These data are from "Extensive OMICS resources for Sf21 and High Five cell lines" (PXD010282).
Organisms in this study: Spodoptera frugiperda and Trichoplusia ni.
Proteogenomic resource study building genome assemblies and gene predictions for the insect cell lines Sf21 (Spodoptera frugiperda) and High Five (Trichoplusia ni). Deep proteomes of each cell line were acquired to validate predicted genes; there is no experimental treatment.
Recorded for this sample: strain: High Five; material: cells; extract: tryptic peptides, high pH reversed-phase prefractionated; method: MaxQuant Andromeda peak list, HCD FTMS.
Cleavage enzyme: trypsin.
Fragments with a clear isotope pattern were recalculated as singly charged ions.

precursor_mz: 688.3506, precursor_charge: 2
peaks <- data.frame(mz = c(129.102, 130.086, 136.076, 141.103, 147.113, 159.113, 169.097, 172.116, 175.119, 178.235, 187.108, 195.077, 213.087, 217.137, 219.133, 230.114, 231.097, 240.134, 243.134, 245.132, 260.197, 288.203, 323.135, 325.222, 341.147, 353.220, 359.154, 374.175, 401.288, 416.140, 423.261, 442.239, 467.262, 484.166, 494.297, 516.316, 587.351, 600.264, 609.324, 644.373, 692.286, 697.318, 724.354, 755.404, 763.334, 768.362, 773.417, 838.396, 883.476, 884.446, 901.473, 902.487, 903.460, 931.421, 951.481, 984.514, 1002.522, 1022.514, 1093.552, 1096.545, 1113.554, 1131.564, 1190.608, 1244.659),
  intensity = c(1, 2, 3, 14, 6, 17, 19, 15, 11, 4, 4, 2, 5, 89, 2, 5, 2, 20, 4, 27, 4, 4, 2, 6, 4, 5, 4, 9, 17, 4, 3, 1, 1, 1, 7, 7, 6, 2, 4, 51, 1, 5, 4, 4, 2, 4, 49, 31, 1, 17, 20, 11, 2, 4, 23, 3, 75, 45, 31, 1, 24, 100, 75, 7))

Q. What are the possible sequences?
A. MIETQEGADILR
Confidence in the match: 99%

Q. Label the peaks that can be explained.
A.
ion	m/z
y1	175.119
int. ET-H2O	213.087
a2	217.137
int. TQ	230.114
int. ET	231.097
int. IE	243.134
b2	245.132
y2	288.203
int. ETQ-H2O	341.147
int. ETQ	359.154
b3	374.175
y3	401.288
y8-H2O(2+)	442.239
y4	516.316
y5	587.351
y6	644.373
y7-H2O	755.404
y7	773.417
y8-NH3	884.446
y8	901.473
y9-H2O	984.514
y9	1002.522
y10-H2O	1113.554
y10	1131.564
y11	1244.659

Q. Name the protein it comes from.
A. Ubiquinone biosynthesis protein COQ4 homolog, mitochondrial (LOC113492579, A0A7E5VCA7, Trichoplusia ni), residues 82 to 93.

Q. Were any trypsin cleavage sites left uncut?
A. Missed cleavages: none.